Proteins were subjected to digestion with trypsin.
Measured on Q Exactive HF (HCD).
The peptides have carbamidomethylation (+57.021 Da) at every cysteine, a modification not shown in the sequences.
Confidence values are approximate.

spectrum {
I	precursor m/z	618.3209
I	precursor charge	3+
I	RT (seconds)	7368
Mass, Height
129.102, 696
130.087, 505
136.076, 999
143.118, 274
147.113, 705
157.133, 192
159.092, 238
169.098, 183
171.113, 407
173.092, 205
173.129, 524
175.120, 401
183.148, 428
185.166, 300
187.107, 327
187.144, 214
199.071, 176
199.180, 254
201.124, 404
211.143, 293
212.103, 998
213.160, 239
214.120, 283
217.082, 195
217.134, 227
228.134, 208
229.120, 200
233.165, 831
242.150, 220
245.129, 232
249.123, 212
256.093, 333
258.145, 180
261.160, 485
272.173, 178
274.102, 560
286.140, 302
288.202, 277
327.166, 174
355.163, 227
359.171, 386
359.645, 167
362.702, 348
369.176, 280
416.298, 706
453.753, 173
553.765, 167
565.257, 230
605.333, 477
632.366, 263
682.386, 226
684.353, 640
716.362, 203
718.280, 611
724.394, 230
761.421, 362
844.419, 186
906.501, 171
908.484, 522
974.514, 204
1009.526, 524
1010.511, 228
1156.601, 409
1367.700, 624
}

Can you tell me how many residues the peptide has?
Length: 16 residues.

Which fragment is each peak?
147.113 y1 +K | 416.298 y3 +LR | 761.421 y6 +ETD | 908.484 y7 +F | 1009.526 y8 +T | 1156.601 y9 +F | 1367.700 y11 +PN | 684.353 y11^2+ | 171.113 b2 +LG | 286.140 b3 +D | 844.419 b8 | 129.102 y1-H2O | 130.087 y1-NH3 | 369.176 b4-H2O | 143.118 a2 | 258.145 a3 | 256.093 int(GDT-H2O) | 274.102 int(GDT) | 359.171 int(PNF)

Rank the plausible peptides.
LGDTVPNFTFETDLRK (firm)

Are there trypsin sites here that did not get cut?
Missed cleavages: 1; C-terminal to R15.

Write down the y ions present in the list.
y1, y3, y6, y7, y8, y9 and y11.

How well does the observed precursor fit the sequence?
The calculated m/z is 618.3195, so the error is +2.3 ppm.

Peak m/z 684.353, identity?
m/z 684.353: y11^2+, the last 11 residues (PNFTFETDLRK), charge 2+.